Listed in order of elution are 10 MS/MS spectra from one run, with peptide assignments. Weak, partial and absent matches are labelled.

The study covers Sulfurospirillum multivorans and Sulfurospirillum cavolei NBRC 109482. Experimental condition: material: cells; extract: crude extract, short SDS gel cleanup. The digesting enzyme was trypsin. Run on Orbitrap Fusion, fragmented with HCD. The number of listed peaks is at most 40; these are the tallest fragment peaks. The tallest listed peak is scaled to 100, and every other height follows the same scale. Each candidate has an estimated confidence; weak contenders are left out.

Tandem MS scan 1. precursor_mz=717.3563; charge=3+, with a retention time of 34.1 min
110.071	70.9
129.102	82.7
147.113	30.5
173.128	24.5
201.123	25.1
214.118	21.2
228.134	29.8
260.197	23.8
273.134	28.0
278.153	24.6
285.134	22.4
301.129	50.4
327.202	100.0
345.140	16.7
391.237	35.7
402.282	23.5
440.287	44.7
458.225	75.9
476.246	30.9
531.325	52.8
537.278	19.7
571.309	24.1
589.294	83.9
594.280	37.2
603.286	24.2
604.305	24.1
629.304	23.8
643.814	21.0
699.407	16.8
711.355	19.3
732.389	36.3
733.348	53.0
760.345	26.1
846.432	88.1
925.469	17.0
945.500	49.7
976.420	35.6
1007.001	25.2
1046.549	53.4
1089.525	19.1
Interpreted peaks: y8 at 846.432 | y1-H2O at 129.102 | H immonium at 110.071 | y10 at 1046.549 | y7 at 733.348 | b2 at 301.129 | y9 at 945.500 | b10-H2O++ at 594.280 | b8 at 976.420 | y5 at 476.246 | y1 at 147.113 | a2 at 273.134 | b6 at 760.345 | int. TV at 201.123 | int. TV-CO at 173.128 | b10++ at 603.286 | y6 at 604.305 | b5 at 629.304 | b11-H2O++ at 643.814 | precursor-H2O+++ at 711.355 | y17++ at 925.469
Candidate: H(ox)FQTVMTDKTVIEQGGNTK [95%]
PTMs: oxidation on H1
Precursor neutral mass: 2149.047 Da

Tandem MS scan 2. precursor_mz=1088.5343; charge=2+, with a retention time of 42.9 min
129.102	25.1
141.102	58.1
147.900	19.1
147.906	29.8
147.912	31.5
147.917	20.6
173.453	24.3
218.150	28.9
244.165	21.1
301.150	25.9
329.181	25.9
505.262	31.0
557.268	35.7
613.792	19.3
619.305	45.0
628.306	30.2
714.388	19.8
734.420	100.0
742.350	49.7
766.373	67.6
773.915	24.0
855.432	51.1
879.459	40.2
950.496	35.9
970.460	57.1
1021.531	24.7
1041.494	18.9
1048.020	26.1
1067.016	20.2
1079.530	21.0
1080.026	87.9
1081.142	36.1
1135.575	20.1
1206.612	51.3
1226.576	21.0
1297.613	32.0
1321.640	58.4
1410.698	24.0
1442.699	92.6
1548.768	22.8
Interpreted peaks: precursor-NH3++ at 1080.026 | y7 at 766.373 | y13 at 1321.640 | b8 at 970.460 | y12 at 1206.612 | b7 at 855.432 | b6 at 742.350 | y6 at 619.305 | y8 at 879.459 | y9 at 950.496 | b4 at 557.268 | b12 at 1297.613 | y5 at 505.262 | b5 at 628.306 | y2 at 218.150 | b2 at 301.150 | y3-H2O at 329.181 | y1-H2O at 129.102 | y10 at 1021.531 | b13 at 1410.698 | y15 at 1548.768 | b11 at 1226.576 | precursor-H2O++ at 1079.530 | y11 at 1135.575 | b11++ at 613.792 | b9 at 1041.494
Candidate: K(cam)DQQANIDANAALFNSAEAK [60%]; else KD(cam)QQANIDANAALFNSAEAK [15%]; else none of these [25%]
The peaks do not settle the modification site.
Precursor neutral mass: 2175.054 Da

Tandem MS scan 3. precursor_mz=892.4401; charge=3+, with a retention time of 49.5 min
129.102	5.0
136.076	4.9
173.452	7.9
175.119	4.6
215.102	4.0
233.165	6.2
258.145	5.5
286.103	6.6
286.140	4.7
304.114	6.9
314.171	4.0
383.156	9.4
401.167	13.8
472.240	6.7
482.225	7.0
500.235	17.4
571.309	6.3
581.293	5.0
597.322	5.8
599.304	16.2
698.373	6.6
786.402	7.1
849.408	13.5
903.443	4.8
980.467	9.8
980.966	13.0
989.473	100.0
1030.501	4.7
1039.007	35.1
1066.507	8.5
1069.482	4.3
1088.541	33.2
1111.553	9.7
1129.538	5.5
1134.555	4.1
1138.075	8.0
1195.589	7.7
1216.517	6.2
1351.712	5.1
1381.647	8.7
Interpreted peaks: y18++ at 989.473 | y19++ at 1039.007 | y20++ at 1088.541 | b5 at 500.235 | b6 at 599.304 | b4 at 401.167 | y6 at 849.408 | y18-NH3++ at 980.966 | y18-H2O++ at 980.467 | b4-H2O at 383.156 | y21++ at 1138.075 | y22++ at 1195.589 | b5-H2O at 482.225 | a5 at 472.240 | b7 at 698.373 | a6 at 571.309 | y4 at 597.322 | a3 at 258.145 | b6-H2O at 581.293 | b3 at 286.140 | y19-NH3++ at 1030.501 | y1 at 175.119 | int. DVV at 314.171 | int. DV at 215.102
Candidate: N(deam)GIDVVVPVGTTGESATLDHDEHRR [90%]
PTMs: deamidation on N1
Precursor neutral mass: 2674.298 Da

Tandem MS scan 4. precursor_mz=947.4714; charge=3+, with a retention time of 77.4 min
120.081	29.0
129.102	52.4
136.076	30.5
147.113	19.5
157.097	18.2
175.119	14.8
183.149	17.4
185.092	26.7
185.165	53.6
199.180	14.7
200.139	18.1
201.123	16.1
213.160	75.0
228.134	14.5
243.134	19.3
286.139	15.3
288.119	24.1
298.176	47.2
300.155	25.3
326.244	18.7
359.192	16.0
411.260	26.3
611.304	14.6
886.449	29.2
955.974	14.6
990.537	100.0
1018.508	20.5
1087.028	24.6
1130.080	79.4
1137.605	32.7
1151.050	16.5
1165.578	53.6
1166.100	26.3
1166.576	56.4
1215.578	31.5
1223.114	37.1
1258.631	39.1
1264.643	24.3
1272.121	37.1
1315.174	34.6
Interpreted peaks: y9 at 990.537 | b3 at 298.176 | y22++ at 1272.121 | y10 at 1137.605 | y21++ at 1215.578 | F immonium at 120.081 | b2 at 185.092 | b4 at 411.260 | y19++ at 1087.028 | a2 at 157.097 | y20++ at 1151.050 | y1 at 175.119 | y17++ at 955.974
Candidate: SPILEQFDN(deam)EAMAQKFPGLSFNVTR [70%]; else SPILEQFDNEAMAQ(deam)KFPGLSFNVTR [15%]; else none of these [15%]
The peaks do not settle the modification site.
Precursor neutral mass: 2839.392 Da

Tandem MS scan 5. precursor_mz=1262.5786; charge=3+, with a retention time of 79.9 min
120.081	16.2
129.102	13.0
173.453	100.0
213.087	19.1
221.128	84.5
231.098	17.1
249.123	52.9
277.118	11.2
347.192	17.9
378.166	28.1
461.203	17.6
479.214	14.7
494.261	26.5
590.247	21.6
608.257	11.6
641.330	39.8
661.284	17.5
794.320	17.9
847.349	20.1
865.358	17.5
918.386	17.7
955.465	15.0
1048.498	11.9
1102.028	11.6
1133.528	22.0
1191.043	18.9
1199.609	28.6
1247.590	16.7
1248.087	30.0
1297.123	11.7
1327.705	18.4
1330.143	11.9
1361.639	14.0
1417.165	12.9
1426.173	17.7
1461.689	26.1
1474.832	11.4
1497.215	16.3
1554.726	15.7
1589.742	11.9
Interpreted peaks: a2 at 221.128 | b2 at 249.123 | y5 at 641.330 | y22++ isotope at 1248.087 | y10 at 1199.609 | b3 at 378.166 | y4 at 494.261 | y20++ at 1133.528 | b5-H2O at 590.247 | b8-H2O at 847.349 | int. ET-H2O at 213.087 | y21++ at 1191.043 | y11 at 1327.705 | b7 at 794.320 | y3 at 347.192 | b9-H2O at 918.386 | b4-H2O at 461.203 | b8 at 865.358 | b6-H2O at 661.284 | int. ET at 231.098 | y22++ at 1247.590 | F immonium at 120.081 | b4 at 479.214 | y24++ at 1361.639 | y1-H2O at 129.102 | y25-NH3++ at 1417.165 | y29++ at 1589.742 | y23++ at 1297.123 | b5 at 608.257 | int. FE at 277.118
Candidate: TFETEADAAQEVLN(deam)GNADGM(ox)VYDKPYNAIFFAEK [80%]; else none of these [20%]
Precursor neutral mass: 3784.714 Da

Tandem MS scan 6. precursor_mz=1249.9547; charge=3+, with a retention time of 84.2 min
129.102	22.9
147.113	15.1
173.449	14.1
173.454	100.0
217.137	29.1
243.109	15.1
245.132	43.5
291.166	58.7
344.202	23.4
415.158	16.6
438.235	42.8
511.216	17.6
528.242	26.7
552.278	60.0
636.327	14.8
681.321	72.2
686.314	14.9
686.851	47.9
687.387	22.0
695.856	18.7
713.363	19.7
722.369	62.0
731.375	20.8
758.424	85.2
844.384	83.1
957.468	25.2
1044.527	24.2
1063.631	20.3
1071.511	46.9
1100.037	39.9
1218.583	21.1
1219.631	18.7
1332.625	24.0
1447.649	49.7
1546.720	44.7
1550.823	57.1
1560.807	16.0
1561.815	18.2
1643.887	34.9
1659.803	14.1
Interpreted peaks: b7 at 758.424 | y7 at 844.384 | y6 at 681.321 | b14-H2O++ at 722.369 | y5 at 552.278 | y3 at 291.166 | y12 at 1447.649 | b13-H2O++ at 686.851 | y9 at 1071.511 | y13 at 1546.720 | b2 at 245.132 | y4 at 438.235 | a2 at 217.137 | y8 at 957.468 | b20++ at 1044.527 | y11 at 1332.625 | b3 at 344.202 | y1-H2O at 129.102 | b6 at 687.387 | y10 at 1218.583 | b14++ at 731.375 | b13++ at 695.856 | b15 isotope at 1561.815 | int. GDNQ at 415.158 | b15 at 1560.807 | y1 at 147.113 | int. NQ at 243.109 | b12-H2O++ at 636.327 | y14 at 1659.803
Candidate: MLVTNKAPDFTATAVLGDNQIVDNFNLYENFGSK at M+1 [99%]
PTMs: none
Precursor neutral mass: 3746.842 Da (M+1 peak)

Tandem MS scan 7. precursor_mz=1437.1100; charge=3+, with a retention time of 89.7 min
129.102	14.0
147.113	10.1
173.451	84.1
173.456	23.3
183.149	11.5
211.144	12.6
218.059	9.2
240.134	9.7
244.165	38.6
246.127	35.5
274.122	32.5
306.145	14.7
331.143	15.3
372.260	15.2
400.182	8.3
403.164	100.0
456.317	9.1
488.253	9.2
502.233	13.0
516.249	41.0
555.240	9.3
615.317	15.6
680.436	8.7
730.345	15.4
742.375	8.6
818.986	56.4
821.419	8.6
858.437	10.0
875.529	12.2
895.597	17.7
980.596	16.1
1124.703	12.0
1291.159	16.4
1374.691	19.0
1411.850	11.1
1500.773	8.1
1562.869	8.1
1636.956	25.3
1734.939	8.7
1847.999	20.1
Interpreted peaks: b3 at 403.164 | y15++ at 818.986 | b4 at 516.249 | y2 at 244.165 | a2 at 246.127 | b2 at 274.122 | y15 at 1636.956 | y8 at 895.597 | y18++ at 980.596 | b5 at 615.317 | b6 at 730.345 | y3 at 372.260 | y1-H2O at 129.102 | int. LP at 211.144 | y16++ at 875.529 | y10 at 1124.703 | int. LP-CO at 183.149 | y13 at 1411.850 | y1 at 147.113 | a4 at 488.253 | int. PQSS at 400.182
Candidate: C(cam)LEIVDLDNIEEDSAYIKDLPILPQSSITQPSILIKPK at M+1 [80%]; else C(cam)LEIVDLDN(deam)IEEDSAYIKDLPILPQSSITQPSILIKPK [10%]
Deamidation and a 13C precursor both add about 1 Da.
Precursor neutral mass: 4308.308 Da (M+1 peak)

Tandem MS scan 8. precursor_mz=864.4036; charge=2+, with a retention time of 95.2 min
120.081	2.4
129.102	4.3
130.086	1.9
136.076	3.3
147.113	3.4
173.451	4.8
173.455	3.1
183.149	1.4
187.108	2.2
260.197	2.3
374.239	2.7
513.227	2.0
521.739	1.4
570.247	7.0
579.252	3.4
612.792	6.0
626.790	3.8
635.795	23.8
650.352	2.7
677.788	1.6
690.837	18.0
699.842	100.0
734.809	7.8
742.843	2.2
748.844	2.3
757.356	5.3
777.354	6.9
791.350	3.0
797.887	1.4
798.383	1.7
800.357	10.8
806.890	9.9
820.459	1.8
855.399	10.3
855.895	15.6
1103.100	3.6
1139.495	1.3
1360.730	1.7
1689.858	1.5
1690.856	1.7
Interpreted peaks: none made
Candidate: unknown
Precursor neutral mass: 1726.793 Da

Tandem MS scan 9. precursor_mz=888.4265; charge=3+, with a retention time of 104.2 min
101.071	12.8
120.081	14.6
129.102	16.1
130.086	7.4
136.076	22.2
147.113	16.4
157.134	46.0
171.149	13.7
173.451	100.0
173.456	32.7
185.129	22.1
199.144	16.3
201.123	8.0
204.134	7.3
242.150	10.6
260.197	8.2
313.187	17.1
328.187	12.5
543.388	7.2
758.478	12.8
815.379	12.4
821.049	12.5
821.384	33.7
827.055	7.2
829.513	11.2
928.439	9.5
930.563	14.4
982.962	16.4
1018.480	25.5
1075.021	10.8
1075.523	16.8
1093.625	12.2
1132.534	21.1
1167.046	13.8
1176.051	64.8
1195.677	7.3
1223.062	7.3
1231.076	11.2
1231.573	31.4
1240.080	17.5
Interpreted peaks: y22++ at 1176.051 | a2 at 157.134 | y23-NH3++ at 1231.573 | y19++ at 1018.480 | Y immonium at 136.076 | b2 at 185.129 | y21++ at 1132.534 | y23++ at 1240.080 | b3 at 313.187 | y20++ isotope at 1075.523 | y1 at 147.113 | y18++ at 982.962 | y1-H2O at 129.102 | y22-H2O++ at 1167.046 | Q immonium at 101.071 | y23-H2O++ at 1231.076 | y20++ at 1075.021 | int. LQ at 242.150 | y9 at 928.439 | int. SL at 201.123 | y1-NH3 at 130.086 | y2 at 204.134 | y23+++ at 827.055
Candidate: ALQSDIASLLTELDNIASTTSYNGK + a calcium ion in place of two protons (+37.947 Da) (site open) [40%]; else none of these [60%]
Precursor neutral mass: 2662.258 Da

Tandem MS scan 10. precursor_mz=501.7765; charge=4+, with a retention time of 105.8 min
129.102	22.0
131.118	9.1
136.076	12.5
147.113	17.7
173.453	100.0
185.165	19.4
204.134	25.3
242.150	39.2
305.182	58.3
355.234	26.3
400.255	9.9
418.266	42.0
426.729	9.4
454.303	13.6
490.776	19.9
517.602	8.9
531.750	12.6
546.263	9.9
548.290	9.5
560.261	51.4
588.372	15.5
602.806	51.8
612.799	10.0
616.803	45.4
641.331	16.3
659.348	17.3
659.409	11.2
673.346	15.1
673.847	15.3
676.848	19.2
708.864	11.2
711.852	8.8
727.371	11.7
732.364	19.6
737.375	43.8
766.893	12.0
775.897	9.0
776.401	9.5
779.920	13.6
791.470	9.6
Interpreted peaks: y3 at 305.182 | y4 at 418.266 | b2 at 242.150 | b3 at 355.234 | y2 at 204.134 | y1-H2O at 129.102 | y13++ at 676.848 | y1 at 147.113 | y12++ at 641.331 | y6 at 588.372 | b4 at 454.303 | y15-H2O++ at 766.893 | y14++ at 727.371 | y7 at 659.409 | y4-H2O at 400.255 | y11++ at 548.290 | y15++ isotope at 776.401 | y15++ at 775.897
Candidate: LQLVPTAWDGIIAGLLTGK with a calcium ion in place of two protons (+37.947 Da) (unlocalised) [90%]
Precursor neutral mass: 2003.077 Da